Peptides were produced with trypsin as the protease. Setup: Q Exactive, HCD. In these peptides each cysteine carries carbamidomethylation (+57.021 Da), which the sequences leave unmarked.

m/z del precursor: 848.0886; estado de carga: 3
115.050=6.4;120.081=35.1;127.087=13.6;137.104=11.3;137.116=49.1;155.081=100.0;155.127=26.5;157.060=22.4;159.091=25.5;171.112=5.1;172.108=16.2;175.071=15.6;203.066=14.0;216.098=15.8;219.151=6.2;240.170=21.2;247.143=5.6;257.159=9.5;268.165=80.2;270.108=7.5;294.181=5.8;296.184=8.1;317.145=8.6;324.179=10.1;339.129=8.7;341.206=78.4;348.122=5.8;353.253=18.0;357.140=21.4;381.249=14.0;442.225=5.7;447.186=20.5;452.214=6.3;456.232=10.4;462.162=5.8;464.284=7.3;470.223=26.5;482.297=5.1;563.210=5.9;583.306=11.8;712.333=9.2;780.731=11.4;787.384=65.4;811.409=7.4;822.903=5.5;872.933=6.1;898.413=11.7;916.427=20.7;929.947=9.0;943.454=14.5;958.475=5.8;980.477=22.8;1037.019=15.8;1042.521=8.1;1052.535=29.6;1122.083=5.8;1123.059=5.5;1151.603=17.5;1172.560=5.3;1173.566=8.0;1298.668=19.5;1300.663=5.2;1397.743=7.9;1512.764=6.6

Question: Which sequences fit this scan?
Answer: SDPGLLTNTMDVFVK(+8.01)EPSFDWK(+8.01), 0.99

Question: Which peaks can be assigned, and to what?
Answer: 120.081: imm. F; 127.087: PG-CO internal; 137.116: y1-H2O; 155.081: PG internal; 155.127: y1; 159.091: imm. W; 171.112: GL internal; 175.071: a2; 203.066: b2; 216.098: TN internal; 247.143: VF internal; 268.165: PGL internal; 270.108: DPG internal; 317.145: TNT internal; 324.179: y2-NH3; 339.129: b4-H2O; 341.206: y2; 348.122: TMD internal; 357.140: b4; 381.249: PGLL internal; 442.225: a5; 447.186: TMDV internal; 452.214: b5-H2O; 456.232: y3; 462.162: NTMD internal; 470.223: b5; 482.297: PGLLT internal; 583.306: b6; 780.731: y20+++; 787.384: y6; 872.933: y14++; 898.413: y7-H2O; 916.427: y7; 929.947: y15++; 980.477: y16++; 1037.019: y17++; 1052.535: y8; 1151.603: y9; 1298.668: y10; 1397.743: y11; 1512.764: y12